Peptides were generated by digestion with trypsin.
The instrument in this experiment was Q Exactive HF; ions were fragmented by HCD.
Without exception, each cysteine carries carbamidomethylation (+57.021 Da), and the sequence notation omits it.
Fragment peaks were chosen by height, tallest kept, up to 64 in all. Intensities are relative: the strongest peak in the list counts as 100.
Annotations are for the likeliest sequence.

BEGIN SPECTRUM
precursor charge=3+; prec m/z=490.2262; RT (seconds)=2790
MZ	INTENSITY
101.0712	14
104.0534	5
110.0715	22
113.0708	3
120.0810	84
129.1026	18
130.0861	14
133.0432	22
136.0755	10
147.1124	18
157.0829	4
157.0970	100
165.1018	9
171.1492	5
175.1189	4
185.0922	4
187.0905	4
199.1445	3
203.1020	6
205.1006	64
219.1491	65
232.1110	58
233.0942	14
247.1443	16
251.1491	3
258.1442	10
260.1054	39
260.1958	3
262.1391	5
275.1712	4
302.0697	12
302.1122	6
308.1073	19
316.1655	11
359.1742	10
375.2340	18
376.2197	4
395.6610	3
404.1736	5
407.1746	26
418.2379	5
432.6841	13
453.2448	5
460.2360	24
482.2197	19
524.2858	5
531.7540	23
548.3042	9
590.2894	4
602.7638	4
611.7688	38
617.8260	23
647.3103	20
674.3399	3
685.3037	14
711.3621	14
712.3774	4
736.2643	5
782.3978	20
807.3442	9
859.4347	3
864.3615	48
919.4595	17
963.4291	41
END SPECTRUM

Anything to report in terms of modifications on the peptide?
No reportable modification.

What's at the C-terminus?
K = lysine.

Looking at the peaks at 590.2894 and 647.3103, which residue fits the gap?
That is a gap of 57.0209, so it matches glycine (G) (residue mass 57.0215).

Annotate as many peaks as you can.
internal-VG (157.0970), Imm-F (120.0810), a2 (219.1491), internal-CV-CO (232.1110), y8 (864.3615), y9 (963.4291), internal-CV (260.1054), y11^2 (611.7688), b3 (407.1746), y10^2 (531.7540), Imm-C(cam) (133.0432), y6 (647.3103), y9^2 (482.2197), internal-FC (308.1073), y1-H2O (129.1026), y1 (147.1124), b2 (247.1443), y1-NH3 (130.0861), y12^2 (685.3037), y8^2 (432.6841), internal-CVV (359.1742), y7 (807.3442), y3 (418.2379), internal-VV-CO (171.1492), y7^2 (404.1736), y2 (262.1391), y5 (590.2894), y11-H2O^2 (602.7638), y7-NH3^2 (395.6610), internal-VV (199.1445)

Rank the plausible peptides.
1. VFCVVGCGGDRDK (0.99)

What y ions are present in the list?
y1, y2, y3, y5, y6, y7, y8, y9, y10, y11 and y12.

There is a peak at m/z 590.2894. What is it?
m/z 590.2894 is assigned as y5, that is, the last 5 residues (GDRDK), charge 1+.